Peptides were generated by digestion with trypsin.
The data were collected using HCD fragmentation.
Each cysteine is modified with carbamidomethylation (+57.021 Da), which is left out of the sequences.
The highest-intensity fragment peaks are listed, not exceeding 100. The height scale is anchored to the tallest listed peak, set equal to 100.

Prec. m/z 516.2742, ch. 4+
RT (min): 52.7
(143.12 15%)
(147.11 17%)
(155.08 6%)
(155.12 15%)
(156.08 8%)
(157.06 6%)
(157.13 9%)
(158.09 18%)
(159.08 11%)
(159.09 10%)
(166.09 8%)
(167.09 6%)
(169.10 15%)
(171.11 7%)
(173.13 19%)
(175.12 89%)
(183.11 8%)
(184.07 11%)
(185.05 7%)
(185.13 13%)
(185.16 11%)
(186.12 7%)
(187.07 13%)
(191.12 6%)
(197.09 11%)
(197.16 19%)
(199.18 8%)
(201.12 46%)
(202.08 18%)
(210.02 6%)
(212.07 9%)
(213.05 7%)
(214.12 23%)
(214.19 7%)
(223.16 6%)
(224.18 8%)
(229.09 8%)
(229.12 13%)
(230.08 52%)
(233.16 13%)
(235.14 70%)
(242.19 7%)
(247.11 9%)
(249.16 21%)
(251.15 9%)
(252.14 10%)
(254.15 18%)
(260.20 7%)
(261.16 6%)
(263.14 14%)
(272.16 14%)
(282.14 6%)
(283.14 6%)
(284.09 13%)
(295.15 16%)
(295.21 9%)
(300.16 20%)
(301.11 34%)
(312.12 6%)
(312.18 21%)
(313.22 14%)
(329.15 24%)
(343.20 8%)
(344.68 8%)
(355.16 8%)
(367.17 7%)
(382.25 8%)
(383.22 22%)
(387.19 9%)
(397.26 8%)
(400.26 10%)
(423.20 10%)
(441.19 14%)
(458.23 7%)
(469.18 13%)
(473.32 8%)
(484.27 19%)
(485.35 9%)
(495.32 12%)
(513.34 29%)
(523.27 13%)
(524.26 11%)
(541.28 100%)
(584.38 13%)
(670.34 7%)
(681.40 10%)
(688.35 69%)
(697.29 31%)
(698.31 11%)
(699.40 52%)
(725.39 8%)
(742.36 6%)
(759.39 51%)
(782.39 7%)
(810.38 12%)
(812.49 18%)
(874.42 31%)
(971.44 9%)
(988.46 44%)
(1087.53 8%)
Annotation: y5 (541.28) | y1 (175.12) | int. YV-CO (235.14) | y6 (688.35) | b7 (699.40) | int. ND (230.08) | y7 (759.39) | int. SL (201.12) | y9 (988.46) | int. NDA (301.11) | y8 (874.42) | b5 (513.34) | int. VND (329.15) | int. VN (214.12) | y3 (383.22) | y2 (312.18) | int. LAD (300.16) | y4 (484.27) | int. SL-CO (173.13) | b8 (812.49) | y1-NH3 (158.09) | int. LAS-H2O (254.15) | int. ND-CO (202.08) | y2-NH3 (295.15) | int. YV (263.14) | int. LAS (272.16) | b3 (313.22) | y5-H2O (523.27) | int. LA (185.13) | int. AD (187.07) | int. DL (229.12) | b6 (584.38) | b5-H2O (495.32) | int. AS (159.08) | b4 (400.26) | b7-H2O (681.40) | int. SLAD (387.19) | int. LA-CO (157.13) | b3-H2O (295.21) | y9-NH3 (971.44) | a5 (485.35) | b2-H2O (224.18) | y10 (1087.53) | b4-H2O (382.25) | int. SL-H2O (183.11) | int. ASLA (343.20) | y6^2+ (344.68) | int. VN-CO (186.12) | y6-H2O (670.34) | int. GTAH (367.17) | a2 (214.19) | b2 (242.19) | y7-NH3 (742.36)
Top hit: KLASLADLYVNDAFGTAHR
Confidence: high, 99%
PTMs: none; Chemical formula: C92H144N26O28; Calculated monoisotopic mass: 2061.0643 Da; Matched intensity: 71%; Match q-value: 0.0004; Measured neutral mass: 2061.068 Da